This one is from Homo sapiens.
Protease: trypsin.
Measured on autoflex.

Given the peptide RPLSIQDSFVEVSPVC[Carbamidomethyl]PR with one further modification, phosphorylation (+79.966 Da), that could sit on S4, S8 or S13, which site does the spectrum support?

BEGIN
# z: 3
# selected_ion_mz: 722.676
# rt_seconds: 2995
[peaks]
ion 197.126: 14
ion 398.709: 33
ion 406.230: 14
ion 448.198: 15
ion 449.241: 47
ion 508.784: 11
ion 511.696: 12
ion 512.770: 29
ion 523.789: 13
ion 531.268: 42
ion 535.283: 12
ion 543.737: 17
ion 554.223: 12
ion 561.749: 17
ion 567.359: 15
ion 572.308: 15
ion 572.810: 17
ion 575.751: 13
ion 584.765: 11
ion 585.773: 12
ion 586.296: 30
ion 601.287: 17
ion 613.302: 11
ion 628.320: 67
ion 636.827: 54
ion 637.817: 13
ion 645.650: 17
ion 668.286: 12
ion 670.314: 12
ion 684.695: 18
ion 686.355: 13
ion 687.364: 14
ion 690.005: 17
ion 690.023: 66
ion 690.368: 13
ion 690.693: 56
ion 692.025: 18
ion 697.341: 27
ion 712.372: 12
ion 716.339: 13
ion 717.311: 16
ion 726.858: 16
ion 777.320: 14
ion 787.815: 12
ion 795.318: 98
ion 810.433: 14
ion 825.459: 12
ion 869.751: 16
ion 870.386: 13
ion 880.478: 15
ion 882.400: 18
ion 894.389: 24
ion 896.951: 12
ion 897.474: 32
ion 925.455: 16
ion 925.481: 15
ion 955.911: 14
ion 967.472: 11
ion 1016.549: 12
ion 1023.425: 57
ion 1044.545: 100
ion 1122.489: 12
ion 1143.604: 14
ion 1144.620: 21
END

The modification is on S13: RPLSIQDSFVEVS[Phospho]PVC[Carbamidomethyl]PR. S13 accounts for y6 at 795.318, y8 at 1023.425 and b9 at 1044.545, which S8 cannot do. y6 at 795.318, y8 at 1023.425 and b9 at 1044.545 can be explained by S13 but not by S4.

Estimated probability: 99%
Peak labels: int(PV) 197.126, y7-98(2+) 398.709, b8(2+) 449.241, y9-98(2+) 512.770, y4 531.268, y9(2+) 561.749, b5 567.359, b10(2+) 572.308, b10(2+) M+1 572.810, y10-98(2+) 586.296, y5 628.320, b11(2+) 636.827, b12(2+) 686.355, precursor-98(3+) 690.023, y6-98 697.341, y6 795.318, b7 810.433, y7 894.389, b8 897.474, y8-98 925.455, a9 1016.549, y8 1023.425, b9 1044.545, y9 1122.489, b10 1143.604